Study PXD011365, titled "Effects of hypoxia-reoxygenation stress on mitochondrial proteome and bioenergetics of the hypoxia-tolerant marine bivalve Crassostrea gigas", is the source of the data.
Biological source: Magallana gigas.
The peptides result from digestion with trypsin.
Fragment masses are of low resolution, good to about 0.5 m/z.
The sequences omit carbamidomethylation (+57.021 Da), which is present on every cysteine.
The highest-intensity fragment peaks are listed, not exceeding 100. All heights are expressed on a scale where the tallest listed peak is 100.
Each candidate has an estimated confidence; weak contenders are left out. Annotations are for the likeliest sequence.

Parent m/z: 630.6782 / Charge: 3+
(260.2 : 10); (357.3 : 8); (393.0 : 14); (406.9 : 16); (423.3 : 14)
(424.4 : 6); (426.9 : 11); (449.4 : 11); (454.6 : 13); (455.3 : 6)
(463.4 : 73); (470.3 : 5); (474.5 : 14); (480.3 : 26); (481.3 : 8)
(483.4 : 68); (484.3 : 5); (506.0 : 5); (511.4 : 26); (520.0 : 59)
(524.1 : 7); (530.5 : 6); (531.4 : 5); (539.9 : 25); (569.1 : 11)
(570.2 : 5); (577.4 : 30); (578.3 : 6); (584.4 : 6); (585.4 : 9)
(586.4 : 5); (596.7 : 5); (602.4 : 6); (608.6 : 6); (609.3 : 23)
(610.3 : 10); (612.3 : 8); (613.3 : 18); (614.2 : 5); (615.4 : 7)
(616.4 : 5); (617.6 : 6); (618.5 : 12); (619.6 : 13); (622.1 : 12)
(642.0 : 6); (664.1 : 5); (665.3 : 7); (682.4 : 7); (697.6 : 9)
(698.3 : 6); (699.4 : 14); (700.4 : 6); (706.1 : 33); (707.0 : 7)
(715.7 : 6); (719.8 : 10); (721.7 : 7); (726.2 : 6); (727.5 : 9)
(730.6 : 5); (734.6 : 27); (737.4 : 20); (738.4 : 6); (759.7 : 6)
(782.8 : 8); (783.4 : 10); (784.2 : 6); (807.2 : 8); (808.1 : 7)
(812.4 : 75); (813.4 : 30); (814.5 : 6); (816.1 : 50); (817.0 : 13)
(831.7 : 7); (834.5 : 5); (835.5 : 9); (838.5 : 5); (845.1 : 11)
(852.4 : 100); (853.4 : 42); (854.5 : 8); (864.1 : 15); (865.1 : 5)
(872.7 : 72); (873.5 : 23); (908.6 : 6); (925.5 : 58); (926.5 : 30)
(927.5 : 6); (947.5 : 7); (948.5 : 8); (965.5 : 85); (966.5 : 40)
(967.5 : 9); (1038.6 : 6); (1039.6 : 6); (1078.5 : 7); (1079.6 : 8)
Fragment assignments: 260.2: y_2 | 423.3: y_3 | 480.3: y_4 | 609.3: y_5 | 737.4: y_6 | 852.4: y_7 | 426.9: y_7++ | 965.5: y_8 | 483.4: y_8++ | 1078.5: y_9 | 539.9: y_9++ | 357.3: b_3 | 470.3: b_4 | 585.4: b_5 | 699.4: b_6 | 812.4: b_7 | 406.9: b_7++ | 925.5: b_8 | 463.4: b_8++ | 1038.6: b_9 | 520.0: b_9++ | 577.4: b_10++ | 706.1: b_12++ | 734.6: b_13++ | 816.1: b_14++ | 872.7: b_15++ | 948.5: y_8-NH3 | 481.3: y_4 isotope | 610.3: y_5 isotope | 700.4: b_6 isotope | 738.4: y_6 isotope | 813.4: b_7 isotope | 853.4: y_7 isotope | 926.5: b_8 isotope | 966.5: y_8 isotope
Candidate sequences:
1) DLKLDNLLLDQEGYLK (99%)
Modified residues: none; Precursor error: -1.0 ppm; Share of listed intensity explained: 67%; From protein: protein kinase C (A0A8W8KLA2); Position in protein: 803-818; Precursor neutral mass: 1889.013 Da